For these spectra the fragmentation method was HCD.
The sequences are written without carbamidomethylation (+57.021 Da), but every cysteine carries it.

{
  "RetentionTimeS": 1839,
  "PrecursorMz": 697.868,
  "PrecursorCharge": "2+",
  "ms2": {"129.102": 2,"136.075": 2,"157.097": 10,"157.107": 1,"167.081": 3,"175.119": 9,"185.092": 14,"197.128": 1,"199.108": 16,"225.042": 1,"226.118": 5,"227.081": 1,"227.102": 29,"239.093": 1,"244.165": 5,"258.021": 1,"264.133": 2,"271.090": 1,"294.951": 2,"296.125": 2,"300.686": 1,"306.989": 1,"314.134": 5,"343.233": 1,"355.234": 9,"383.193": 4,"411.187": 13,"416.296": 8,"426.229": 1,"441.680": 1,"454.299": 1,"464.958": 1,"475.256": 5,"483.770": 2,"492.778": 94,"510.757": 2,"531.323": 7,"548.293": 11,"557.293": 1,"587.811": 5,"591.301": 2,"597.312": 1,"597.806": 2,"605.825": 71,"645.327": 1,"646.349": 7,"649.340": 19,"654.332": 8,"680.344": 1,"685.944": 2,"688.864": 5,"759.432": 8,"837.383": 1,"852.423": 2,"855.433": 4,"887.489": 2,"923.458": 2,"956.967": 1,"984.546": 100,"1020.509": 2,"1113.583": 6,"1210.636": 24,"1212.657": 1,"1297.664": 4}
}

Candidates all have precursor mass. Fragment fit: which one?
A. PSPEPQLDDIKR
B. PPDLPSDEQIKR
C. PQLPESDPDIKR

A: PSPEPQLDDIKR. For the b and y ions, the match counts are 16 for A, 4 for B and 6 for C.

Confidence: 99%
Fragment assignments: 984.546 y8 | 492.778 y8++ | 605.825 y10++ | 227.102 int. PE | 1210.636 y10 | 649.340 y11++ | 199.108 int. PE-CO | 185.092 b2 | 411.187 b4 | 548.293 y9-H2O++ | 157.097 a2 | 175.119 y1 | 759.432 y6 | 416.296 y3 | 531.323 y4 | 646.349 y5 | 1113.583 y9 | 314.134 int. SPE | 226.118 int. PQ | 688.864 precursor-H2O++ | 1297.664 y11 | 383.193 a4 | 167.081 b2-H2O | 264.133 b3-H2O | 887.489 y7 | 296.125 int. SPE-H2O | 483.770 y8-H2O++ | 597.312 y10-NH3++ | 557.293 y9++ | 157.107 y1-H2O